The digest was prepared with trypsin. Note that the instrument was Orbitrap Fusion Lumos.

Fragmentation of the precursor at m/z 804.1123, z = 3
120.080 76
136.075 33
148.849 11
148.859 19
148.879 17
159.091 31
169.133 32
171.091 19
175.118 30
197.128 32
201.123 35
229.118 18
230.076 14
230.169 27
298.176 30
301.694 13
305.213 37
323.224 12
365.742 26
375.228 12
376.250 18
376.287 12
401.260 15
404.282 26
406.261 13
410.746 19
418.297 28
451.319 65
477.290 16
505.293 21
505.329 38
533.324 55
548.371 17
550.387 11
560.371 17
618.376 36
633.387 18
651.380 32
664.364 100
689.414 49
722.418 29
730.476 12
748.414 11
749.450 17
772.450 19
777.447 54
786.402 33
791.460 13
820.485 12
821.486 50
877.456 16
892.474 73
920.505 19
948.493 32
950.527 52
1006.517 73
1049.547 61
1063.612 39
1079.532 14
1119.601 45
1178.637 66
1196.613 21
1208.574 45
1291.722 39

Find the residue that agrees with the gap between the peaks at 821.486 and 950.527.
The two peaks differ by 129.041; this matches glutamate (E), residue mass 129.043.

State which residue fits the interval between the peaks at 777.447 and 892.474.
A residue mass of 115.027, that of aspartate (D), matches the observed gap of 115.027.

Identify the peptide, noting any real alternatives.
[+304.2071]-VEMLDNLLDIEVAYSLLR
Conf.: 99%

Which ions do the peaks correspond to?
136.075 → Imm-Y
175.118 → y_1
201.123 → SL internal
229.118 → LD internal
230.076 → DN internal
305.213 → tag ion
376.287 → a_1
404.282 → b_1
505.329 → a_2
533.324 → b_2
651.380 → y_5
664.364 → b_3
722.418 → y_6
749.450 → a_4
777.447 → b_4
821.486 → y_7
892.474 → b_5
950.527 → y_8
1006.517 → b_6
1063.612 → y_9
1119.601 → b_7
1178.637 → y_10
1291.722 → y_11

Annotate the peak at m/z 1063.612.
At m/z 1063.612 the ion is y_9, which denotes the last 9 residues (IEVAYSLLR), charge 1+.

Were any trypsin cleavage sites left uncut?
None were missed.

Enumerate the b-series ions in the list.
b1, b2, b3, b4, b5, b6 and b7.

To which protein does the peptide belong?
Poly [ADP-ribose] polymerase 1 (Parp1, P11103), residues 761 to 778.